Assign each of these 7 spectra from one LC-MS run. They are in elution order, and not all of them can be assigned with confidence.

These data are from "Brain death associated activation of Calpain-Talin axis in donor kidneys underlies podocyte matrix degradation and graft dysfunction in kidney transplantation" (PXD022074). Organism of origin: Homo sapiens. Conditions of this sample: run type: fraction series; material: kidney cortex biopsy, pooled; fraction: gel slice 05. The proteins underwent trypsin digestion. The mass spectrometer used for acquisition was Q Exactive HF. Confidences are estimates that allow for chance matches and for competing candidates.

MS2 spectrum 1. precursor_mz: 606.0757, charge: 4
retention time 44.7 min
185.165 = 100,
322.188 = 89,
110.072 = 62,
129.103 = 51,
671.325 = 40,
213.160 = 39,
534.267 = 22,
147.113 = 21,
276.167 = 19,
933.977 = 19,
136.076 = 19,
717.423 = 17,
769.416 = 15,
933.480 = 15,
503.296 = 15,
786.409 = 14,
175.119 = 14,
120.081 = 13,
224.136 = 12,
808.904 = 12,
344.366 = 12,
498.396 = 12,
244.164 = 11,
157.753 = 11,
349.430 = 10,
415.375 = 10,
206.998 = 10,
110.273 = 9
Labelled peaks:
m/z 175.12: y1+ +R
m/z 322.19: y2+ +F
m/z 534.27: y4+ +PD
m/z 769.42: y13++
m/z 933.48: y16++ +N[Deamidated]VN
m/z 213.16: b2+ +IV
m/z 185.17: a2+
m/z 110.07: H immonium
m/z 120.08: F immonium
m/z 933.98: y16++ 13C
Candidates, best first:
* IVANSAN[Deamidated]VNGRENVVVIHPDFR (confidence 0.55)
* IVANSANVN[Deamidated]GRENVVVIHPDFR (confidence 0.15)
* IVAN[Deamidated]SANVNGRENVVVIHPDFR (confidence 0.05)
* IVANSANVNGREN[Deamidated]VVVIHPDFR (confidence 0.05)
Protein match: von Willebrand factor A domain-containing protein 8 (VWA8, A3KMH1) | Residues: 877-898 | Species: Homo sapiens | Neutral mass: 2420.274 Da

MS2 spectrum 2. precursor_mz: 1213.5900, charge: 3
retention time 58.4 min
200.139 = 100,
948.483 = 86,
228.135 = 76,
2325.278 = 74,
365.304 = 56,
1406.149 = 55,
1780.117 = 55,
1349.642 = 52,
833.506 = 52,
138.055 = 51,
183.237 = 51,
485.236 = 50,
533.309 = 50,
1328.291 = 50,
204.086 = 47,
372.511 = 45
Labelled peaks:
m/z 533.31: y5+
m/z 948.48: y16++
m/z 1349.64: y23++
m/z 1406.15: y24++ +I
m/z 228.14: b2+ +NL
m/z 485.24: b5+ +ADA
m/z 200.14: a2+
Candidates, best first:
* NLADATIEINTDDN[Deamidated]LEPELKDYKC[Carbamidomethyl]EVTSGTLR (confidence 0.30)
* NLADATIEIN[Deamidated]TDDNLEPELKDYKC[Carbamidomethyl]EVTSGTLR (confidence 0.25)
Neutral mass: 3637.748 Da

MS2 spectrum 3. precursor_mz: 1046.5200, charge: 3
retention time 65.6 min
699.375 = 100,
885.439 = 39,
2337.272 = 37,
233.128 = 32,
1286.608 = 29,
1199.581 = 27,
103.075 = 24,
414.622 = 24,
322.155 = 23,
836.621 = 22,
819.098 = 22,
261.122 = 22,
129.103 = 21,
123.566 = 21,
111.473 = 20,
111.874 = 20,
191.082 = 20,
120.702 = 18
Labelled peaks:
m/z 699.38: y6+
m/z 885.44: y8+ +GE
m/z 1199.58: y10+ +WQ
m/z 1286.61: y11+ +S
Candidates, best first:
* VSELIAKEDVDFLPYMSWQGEPQEAVR via the M+1 peak (confidence 0.60)
Neutral mass: 3136.538 Da (M+1 peak)

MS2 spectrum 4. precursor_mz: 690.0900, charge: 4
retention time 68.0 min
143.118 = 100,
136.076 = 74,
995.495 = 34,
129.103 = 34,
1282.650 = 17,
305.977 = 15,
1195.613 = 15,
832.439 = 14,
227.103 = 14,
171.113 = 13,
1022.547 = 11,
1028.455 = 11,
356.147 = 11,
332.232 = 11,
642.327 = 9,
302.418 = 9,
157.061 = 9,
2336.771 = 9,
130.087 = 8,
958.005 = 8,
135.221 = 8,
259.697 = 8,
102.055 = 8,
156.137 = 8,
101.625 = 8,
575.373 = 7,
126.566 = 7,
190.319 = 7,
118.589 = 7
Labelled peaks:
m/z 332.23: y3+ +GKK
m/z 832.44: y7+
m/z 995.50: y8+ +Y
m/z 1195.61: y10+ +SI
m/z 1282.65: y11+ +S
m/z 171.11: b2+ +GI
m/z 129.10: y1-H2O+
m/z 130.09: y1-NH3+
m/z 143.12: a2+
m/z 227.10: int. PE
m/z 356.15: int. PEE
m/z 102.06: E immonium
m/z 136.08: Y immonium
Candidates, best first:
* GIN[Deamidated]DSKDLPEEYLSSIYEEIEGKK (confidence 0.50)
* GINDSKDLPEEYLSSIYEEIEGKK via the M+1 peak (confidence 0.40)
Protein match: Brefeldin A-inhibited guanine nucleotide-exchange protein 2 (ARFGEF2, Q9Y6D5) | Residues: 803-826 | Species: Homo sapiens | Neutral mass: 2756.331 Da

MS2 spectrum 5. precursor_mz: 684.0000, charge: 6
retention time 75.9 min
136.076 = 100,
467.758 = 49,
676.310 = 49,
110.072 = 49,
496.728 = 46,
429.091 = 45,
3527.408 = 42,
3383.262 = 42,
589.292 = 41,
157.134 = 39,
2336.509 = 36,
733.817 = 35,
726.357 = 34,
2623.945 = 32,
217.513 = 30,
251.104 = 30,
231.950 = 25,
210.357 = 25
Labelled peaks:
m/z 589.29: y5+
m/z 726.36: y6+ +H
m/z 496.73: y8++ +HE
m/z 676.31: y11++ +MID
m/z 733.82: y12++ +D
m/z 467.76: b8++
m/z 110.07: H immonium
m/z 136.08: Y immonium
Candidates, best first:
* KHQVLEQALADYAQTIHQLAASSQDMIDHEHPESTR via the M+1 peak (confidence 0.35)
* KHQVLEQALADYAQTIHQLAASSQ[Deamidated]DMIDHEHPESTR (confidence 0.10)
* KHQVLEQALADYAQTIHQ[Deamidated]LAASSQDMIDHEHPESTR (confidence 0.05)
* KHQVLEQALADYAQ[Deamidated]TIHQLAASSQDMIDHEHPESTR (confidence 0.05)
Neutral mass: 4097.956 Da (M+1 peak)

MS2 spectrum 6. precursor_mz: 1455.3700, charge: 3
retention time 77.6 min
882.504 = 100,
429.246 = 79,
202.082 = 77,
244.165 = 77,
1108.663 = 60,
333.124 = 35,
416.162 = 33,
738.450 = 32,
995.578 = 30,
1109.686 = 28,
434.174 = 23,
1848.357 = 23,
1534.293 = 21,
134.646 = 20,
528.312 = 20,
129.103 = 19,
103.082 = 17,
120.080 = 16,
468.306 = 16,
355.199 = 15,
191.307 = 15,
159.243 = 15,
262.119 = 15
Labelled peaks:
m/z 244.17: y2+ +PK
m/z 429.25: y4+ +GQ
m/z 528.31: y5+ +V
m/z 738.45: y7+ +PL
m/z 882.50: y9+ +GS
m/z 995.58: y10+ +I
m/z 1108.66: y11+ +L
m/z 202.08: b2+ +NS
m/z 333.12: b3+ +M
m/z 434.17: b4+ +T
m/z 129.10: y1-H2O+
m/z 355.20: y3-NH3+
m/z 416.16: b4-H2O+
m/z 120.08: F immonium
Candidates, best first:
* NSMTFSGPVEDMFGYTVQQYENEEGKWVLIGSPLVGQPK via the M+2 peak (confidence 0.60)
* NSMTFSGPVEDMFGYTVQQYEN[Deamidated]EEGKWVLIGSPLVGQPK via the M+1 peak (confidence 0.20)
Neutral mass: 4363.088 Da (M+2 peak)

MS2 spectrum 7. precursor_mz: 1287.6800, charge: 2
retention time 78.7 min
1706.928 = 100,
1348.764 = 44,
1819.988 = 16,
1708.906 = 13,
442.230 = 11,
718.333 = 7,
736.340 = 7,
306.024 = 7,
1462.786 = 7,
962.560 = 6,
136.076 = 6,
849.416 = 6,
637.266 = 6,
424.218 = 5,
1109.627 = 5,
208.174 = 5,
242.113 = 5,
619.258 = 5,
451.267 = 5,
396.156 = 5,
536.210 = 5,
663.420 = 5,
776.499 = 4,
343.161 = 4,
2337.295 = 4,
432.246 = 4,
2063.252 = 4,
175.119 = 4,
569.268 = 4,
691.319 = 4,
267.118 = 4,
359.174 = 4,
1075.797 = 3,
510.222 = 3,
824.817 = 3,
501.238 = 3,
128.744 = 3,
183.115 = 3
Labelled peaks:
m/z 175.12: y1+ +R
m/z 451.27: y3+ +YL
m/z 663.42: y5+ +VL
m/z 776.50: y6+ +I
m/z 962.56: y8+ +GE
m/z 1109.63: y9+ +F
m/z 1348.76: y12+ +PAA
m/z 1462.79: y13+ +N
m/z 1706.93: y15+ +PF
m/z 1819.99: y16+ +L
m/z 396.16: b3+ +YMT
m/z 536.21: b5-H2O+
m/z 637.27: b6-H2O+
m/z 736.34: b7-H2O+
m/z 849.42: b8-H2O+
m/z 267.12: a2+
m/z 136.08: Y immonium
Candidates, best first:
* YMTGTTVLPFNPAAFGEIVLYLR via the M+1 peak (confidence 0.99)
Share of listed intensity explained: 69% | Protein match: Proteasome adapter and scaffold protein ECM29 (ECPAS, Q5VYK3) | Residues: 578-600 | Species: Homo sapiens | Neutral mass: 2573.345 Da (M+1 peak) | Residues whose order the peaks leave open: Y1-T3, G4-V7, P9-F10, P12-A14, G16-E17, V19-L20, Y21-L22